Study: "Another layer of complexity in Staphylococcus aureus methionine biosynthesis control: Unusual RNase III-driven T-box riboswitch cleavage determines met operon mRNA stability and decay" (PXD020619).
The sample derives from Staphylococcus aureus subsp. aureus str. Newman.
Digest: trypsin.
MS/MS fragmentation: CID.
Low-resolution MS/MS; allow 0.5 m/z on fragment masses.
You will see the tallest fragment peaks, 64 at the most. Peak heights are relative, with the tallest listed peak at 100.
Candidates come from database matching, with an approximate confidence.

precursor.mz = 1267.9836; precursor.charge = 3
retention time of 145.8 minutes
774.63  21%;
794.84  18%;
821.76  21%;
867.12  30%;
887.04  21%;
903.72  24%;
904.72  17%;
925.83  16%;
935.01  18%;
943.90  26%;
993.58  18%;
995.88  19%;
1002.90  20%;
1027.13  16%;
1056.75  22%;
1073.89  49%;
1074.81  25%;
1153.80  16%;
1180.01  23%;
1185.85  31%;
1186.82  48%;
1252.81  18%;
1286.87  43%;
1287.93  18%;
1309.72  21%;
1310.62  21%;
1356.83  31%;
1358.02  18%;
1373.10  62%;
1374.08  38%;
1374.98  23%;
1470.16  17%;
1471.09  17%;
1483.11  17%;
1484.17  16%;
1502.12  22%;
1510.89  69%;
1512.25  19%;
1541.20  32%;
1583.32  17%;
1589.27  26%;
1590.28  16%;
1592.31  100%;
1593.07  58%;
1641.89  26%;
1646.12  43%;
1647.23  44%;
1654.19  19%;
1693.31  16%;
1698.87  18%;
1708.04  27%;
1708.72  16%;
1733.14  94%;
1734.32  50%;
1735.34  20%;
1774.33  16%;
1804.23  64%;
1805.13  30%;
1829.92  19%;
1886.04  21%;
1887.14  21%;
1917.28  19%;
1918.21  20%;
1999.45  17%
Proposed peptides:
* KGAYTVYGSEETPEFLLLASGSEVSLAVEAAKDLEK - 90%
Modifications: none
Chemical formula: C170H269N39O59
Bonds covered: 14 of 35
Source protein: Transketolase (tkt, P66962)
Position in protein: 538-573
Species: Staphylococcus aureus
Stretches of unproven order: K1-E10, P13-L17, G21-S22, V24-S25, A30-K36
Fragment annotation: 774.63 is y_7; 903.72 is y_8; 1002.90 is y_9; 1073.89 is y_10; 1186.82 is y_11; 1373.10 is y_13; 1502.12 is y_14; 1646.12 is y_16; 1733.14 is y_17; 1804.23 is y_18; 1917.28 is y_19; 1056.75 is b_10; 1185.85 is b_11; 1286.87 is b_12; 1886.04 is b_17; 943.90 is b_17++; 904.72 is y_8 iso1; 1074.81 is y_10 iso1; 1287.93 is b_12 iso1; 1647.23 is y_16 iso1; 1734.32 is y_17 iso1; 1805.13 is y_18 iso1; 1887.14 is b_17 iso1; 1918.21 is y_19 iso1